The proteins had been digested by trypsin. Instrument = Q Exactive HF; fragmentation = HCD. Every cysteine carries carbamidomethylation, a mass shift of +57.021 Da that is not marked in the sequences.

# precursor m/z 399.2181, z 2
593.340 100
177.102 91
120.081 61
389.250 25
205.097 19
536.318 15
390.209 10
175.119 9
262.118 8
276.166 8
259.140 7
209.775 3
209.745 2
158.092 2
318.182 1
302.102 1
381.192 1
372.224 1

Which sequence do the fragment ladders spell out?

The precursor has m/z 399.2181 and charge 2+, which gives a neutral mass of 796.422 Da.

Starting from water plus a proton (19.018), the y series reads from the C-terminus:
y1 175.119: +156.101 = R
y2 276.166: +101.047 = T
y3 389.250: +113.084 = L/I
y4 536.318: +147.068 = F
y5 593.340: +57.022 = G
What remains between the final y ion and the whole peptide (MH+)? 204.09 = a gap that may be F + G (this step gives no order)

b series | from N-terminus | start H+ (1.007):
b2 205.097: +204.090 = a gap that may be F + G (this step gives no order)
b3 262.118: +57.021 = G

Together the steps give [204.090]GFLTR, with each open stretch written as its mass. Any L could be I.

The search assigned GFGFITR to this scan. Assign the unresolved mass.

Gap 204.090 -> GF (204.090)
Whole peptide: calculated 796.423 Da, measured 796.422.

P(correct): 0.99
Annotation:
ion	m/z
immonium F	120.081
y1-NH3	158.092
y1	175.119
a2	177.102
b2	205.097
y2-NH3	259.140
b3	262.118
y2	276.166
internal GFI	318.182
y3-NH3	372.224
y3	389.250
parent-H2O++	390.209
y4	536.318
y5	593.340